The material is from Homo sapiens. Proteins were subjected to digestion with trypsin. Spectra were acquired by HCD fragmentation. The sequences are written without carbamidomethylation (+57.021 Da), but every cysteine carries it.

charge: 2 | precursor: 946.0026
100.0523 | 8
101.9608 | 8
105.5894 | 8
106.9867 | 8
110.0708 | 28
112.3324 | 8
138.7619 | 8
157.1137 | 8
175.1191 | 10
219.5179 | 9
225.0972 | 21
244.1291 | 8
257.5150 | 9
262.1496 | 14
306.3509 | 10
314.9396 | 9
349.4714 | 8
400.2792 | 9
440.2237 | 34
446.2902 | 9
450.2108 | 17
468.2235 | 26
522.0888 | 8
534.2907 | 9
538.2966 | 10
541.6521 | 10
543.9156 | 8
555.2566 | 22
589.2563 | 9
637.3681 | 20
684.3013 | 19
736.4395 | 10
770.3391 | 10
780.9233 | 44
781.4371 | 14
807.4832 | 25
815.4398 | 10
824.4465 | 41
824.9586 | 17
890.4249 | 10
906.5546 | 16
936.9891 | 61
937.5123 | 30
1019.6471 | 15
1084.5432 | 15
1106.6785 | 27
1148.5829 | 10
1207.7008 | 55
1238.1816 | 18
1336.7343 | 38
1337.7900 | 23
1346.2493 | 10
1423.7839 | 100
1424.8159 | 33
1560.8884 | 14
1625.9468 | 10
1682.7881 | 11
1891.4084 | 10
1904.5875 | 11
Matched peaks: 175.1191 -> y1; 262.1496 -> y2; 538.2966 -> y4; 637.3681 -> y5; 736.4395 -> y6; 807.4832 -> y7; 906.5546 -> y8; 1019.6471 -> y9; 1106.6785 -> y10; 1207.7008 -> y11; 1336.7343 -> y12; 1423.7839 -> y13; 780.9233 -> y14^2; 824.4465 -> y15^2; 244.1291 -> b3; 468.2235 -> b5; 555.2566 -> b6; 684.3013 -> b7; 1084.5432 -> b11; 815.4398 -> b16^2; 450.2108 -> b5-18; 936.9891 -> prec-18^2; 225.0972 -> SH internal; 110.0708 -> imm H
Peptide candidates:
* SGVSHSETSLVAVVYLSR | confident
PTMs: none
Calculated mass: 1889.9847 Da
Precursor error: +3.1 ppm
Intensity explained: 61%
Backbone bonds with an ion: 14 of 17
Observed mass: 1889.991 Da